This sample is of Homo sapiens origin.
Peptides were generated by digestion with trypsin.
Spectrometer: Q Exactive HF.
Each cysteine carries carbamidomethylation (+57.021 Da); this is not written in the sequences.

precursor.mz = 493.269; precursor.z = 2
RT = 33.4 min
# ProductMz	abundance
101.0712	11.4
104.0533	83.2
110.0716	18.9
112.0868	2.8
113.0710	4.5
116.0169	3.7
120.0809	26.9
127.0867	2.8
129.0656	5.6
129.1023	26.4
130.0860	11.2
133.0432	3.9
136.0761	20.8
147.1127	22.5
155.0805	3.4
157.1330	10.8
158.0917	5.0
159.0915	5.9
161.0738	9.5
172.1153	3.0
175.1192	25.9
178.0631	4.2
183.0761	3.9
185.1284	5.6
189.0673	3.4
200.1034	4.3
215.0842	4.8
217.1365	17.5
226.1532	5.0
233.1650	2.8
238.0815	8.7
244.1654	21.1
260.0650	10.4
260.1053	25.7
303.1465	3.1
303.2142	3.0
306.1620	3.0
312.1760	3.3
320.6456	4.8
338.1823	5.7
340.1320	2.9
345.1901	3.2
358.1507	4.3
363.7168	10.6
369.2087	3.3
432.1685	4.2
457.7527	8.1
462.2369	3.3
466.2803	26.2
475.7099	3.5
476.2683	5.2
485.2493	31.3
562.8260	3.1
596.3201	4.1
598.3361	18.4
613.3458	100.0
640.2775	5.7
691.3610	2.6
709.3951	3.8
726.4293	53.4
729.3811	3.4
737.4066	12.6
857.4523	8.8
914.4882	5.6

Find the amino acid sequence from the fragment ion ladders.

The uncharged mass of the precursor at m/z 493.269 (2+) is 984.523 Da.

y ladder from the C-terminus, baseline water + proton = 19.018:
y1 147.1127: +128.0949 = K
y2 303.2142: +156.1015 = R
y3 466.2803: +163.0661 = Y
y4 613.3458: +147.0655 = F
y5 726.4293: +113.0835 = L/I
y7 914.4882: +188.0589 = a gap that could be G + M
Final y -> MH+: 71.04 = A

b series, N-terminal residue first, counted from a proton (1.007):
b(n) 129.0656: +128.0583 = a gap that could be Q, or A + G
b(n) 260.1053: +131.0397 = M

The complement of y 914.4882 lies 57.02 from b 129.0656: G

Result: AGMIFYRK, 984.522 Da (calculated). Telling L from I takes more than these masses.

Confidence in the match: 99%
Peak identities: 101.0712 = a2 | 104.0533 = M immonium | 112.0868 = R-NH3 immonium | 120.0809 = F immonium | 129.0656 = b2 | 129.1023 = y1-H2O | 130.0860 = y1-NH3 | 136.0761 = Y immonium | 147.1127 = y1 | 161.0738 = int. GM-CO | 189.0673 = int. GM | 260.1053 = b3 | 303.2142 = y2 | 363.7168 = y5 2+ | 457.7527 = y7 2+ | 466.2803 = y3 | 596.3201 = y4-NH3 | 613.3458 = y4 | 709.3951 = y5-NH3 | 726.4293 = y5 | 914.4882 = y7